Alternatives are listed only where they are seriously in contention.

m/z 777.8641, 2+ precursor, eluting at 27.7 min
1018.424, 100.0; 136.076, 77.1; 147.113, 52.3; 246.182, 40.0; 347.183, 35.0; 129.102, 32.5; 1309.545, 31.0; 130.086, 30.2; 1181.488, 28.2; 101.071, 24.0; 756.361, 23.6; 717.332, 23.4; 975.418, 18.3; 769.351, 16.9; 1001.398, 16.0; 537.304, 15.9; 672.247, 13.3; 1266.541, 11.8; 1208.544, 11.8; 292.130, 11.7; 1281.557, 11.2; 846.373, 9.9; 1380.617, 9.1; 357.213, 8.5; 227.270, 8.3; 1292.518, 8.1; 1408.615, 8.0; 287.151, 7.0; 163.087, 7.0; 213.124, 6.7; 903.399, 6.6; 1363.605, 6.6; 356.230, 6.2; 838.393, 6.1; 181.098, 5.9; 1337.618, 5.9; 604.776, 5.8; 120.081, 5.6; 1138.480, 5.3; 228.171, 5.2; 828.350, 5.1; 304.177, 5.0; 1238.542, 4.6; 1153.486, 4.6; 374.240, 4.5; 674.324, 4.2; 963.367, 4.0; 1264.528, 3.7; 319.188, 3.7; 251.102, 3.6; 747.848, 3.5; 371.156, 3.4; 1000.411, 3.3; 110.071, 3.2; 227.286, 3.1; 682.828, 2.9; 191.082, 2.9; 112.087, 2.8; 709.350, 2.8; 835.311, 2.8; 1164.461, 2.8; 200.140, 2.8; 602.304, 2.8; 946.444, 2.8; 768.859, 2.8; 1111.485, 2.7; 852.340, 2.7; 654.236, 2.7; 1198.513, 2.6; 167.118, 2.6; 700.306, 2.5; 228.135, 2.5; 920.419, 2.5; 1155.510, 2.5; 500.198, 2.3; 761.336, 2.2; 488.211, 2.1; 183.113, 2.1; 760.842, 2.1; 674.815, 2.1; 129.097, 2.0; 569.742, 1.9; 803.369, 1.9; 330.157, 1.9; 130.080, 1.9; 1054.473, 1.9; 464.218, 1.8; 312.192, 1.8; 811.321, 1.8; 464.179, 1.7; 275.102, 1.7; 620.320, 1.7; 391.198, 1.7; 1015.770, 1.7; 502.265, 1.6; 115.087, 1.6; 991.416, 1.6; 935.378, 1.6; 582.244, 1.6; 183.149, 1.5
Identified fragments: Q immonium = 101.071, R-NH3 immonium = 112.087, F immonium = 120.081, y1-H2O = 129.102, y1-NH3 = 130.086, Y immonium = 136.076, y1 = 147.113, a1 = 163.087, b1 = 191.082, QV-CO internal = 200.140, QV internal = 228.135, y2-H2O = 228.171, y2 = 246.182, YQ internal = 292.130, a2 = 319.188, b2-NH3 = 330.157, b2 = 347.183, y3-H2O = 356.230, y3-NH3 = 357.213, PGTD internal = 371.156, y3 = 374.240, YQV internal = 391.198, GDYQ internal = 464.179, PGTDE internal = 500.198, y4 = 537.304, b10-H2O²⁺ = 582.244, b5 = 602.304, y11²⁺ = 604.776, y12²⁺ = 682.828, b6-NH3 = 700.306, y6 = 709.350, b6 = 717.332, p-H2O²⁺ = 768.859, p-NH3²⁺ = 769.351, y7 = 838.393, b7 = 846.373, b8 = 903.399, b9-H2O = 1000.411, b9-NH3 = 1001.398, b9 = 1018.424, y9 = 1054.473, y10 = 1111.485, a10 = 1153.486, b10-NH3 = 1164.461, b10 = 1181.488, y11 = 1208.544, a11 = 1281.557, b11-NH3 = 1292.518, b11 = 1309.545, a12 = 1380.617, b12 = 1408.615
Best match: [Carbamyl]-FRPGTDEGDYQVK
ID confidence: strong, 85%
Other possibilities: none close
Formula: C67H99N19O24 | Precursor error: +1.7 ppm | Observed mass: 1553.714 Da | Stretches of unproven order: none

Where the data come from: Proteolytic enzyme: trypsin. For these spectra the fragmentation method was HCD.